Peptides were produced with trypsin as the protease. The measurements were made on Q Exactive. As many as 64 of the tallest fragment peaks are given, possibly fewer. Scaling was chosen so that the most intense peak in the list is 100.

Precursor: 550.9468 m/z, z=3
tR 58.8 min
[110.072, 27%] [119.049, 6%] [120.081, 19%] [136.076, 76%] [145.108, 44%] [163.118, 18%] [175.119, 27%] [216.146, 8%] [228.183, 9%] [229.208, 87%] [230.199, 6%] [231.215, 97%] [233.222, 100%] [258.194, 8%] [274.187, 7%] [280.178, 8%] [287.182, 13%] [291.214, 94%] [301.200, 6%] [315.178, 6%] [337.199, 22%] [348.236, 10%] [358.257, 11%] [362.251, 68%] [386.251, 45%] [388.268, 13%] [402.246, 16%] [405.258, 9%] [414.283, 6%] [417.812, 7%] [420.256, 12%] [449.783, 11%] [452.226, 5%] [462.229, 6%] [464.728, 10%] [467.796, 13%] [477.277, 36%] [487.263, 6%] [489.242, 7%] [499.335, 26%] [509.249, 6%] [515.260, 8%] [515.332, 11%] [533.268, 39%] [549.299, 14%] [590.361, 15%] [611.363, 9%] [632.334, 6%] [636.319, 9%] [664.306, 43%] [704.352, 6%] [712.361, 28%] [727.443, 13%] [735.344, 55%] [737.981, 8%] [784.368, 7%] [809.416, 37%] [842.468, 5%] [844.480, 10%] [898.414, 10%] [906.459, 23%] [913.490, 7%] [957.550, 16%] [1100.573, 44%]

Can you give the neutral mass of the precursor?
It comes to 1649.819 Da, via (m/z − 1.00728) × 3.

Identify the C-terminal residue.
Lysine, i.e. K.

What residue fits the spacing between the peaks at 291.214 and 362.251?
Peak-to-peak difference 71.037; matches alanine (A), residue mass 71.037.

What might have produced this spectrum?
(+144.10)-ESTAMAYYLDAK(+144.10) (almost certain, 99%)

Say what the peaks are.
immonium Y 136.076
whole tag 145.108
y1-17 274.187
y1 291.214
y2 362.251
b3 462.229
y3 477.277
b4-18 515.260
b4 533.268
y4 590.361
b5 664.306
b6 735.344
b7 898.414